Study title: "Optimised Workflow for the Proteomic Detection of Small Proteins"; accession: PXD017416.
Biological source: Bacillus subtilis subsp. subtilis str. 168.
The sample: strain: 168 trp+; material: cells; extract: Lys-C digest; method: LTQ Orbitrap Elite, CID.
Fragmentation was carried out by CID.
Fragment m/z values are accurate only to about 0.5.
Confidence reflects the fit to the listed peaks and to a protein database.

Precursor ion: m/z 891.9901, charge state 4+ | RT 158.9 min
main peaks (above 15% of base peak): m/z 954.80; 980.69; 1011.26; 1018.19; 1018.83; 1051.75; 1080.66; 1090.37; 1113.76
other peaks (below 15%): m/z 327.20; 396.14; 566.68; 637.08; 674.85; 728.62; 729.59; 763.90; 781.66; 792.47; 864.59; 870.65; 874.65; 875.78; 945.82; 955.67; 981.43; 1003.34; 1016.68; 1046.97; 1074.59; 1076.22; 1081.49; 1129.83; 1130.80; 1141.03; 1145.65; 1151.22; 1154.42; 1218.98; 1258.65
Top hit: [+43.0058]-ALVSVIYRALEQSALPIHAVQLIEDTSRETAK
Match probability: 80%
Also possible: other [20%]
Measured neutral mass: 3563.931 Da
Ions assigned: 327.20 -> b3 | 396.14 -> b4-H2O | 728.62 -> b13-H2O(2+) | 792.47 -> y7 | 954.80 -> y17(2+) | 980.69 -> y26(3+) | 1003.34 -> b18(2+) | 1011.26 -> y18(2+) | 1016.68 -> b9 | 1046.97 -> y19(2+) | 1080.66 -> y29(3+) | 1090.37 -> y20(2+) | 1113.76 -> y30(3+) | 1129.83 -> b10 | 1151.22 -> y31(3+) | 1154.42 -> y21(2+) | 1218.98 -> y22(2+) | 1258.65 -> b11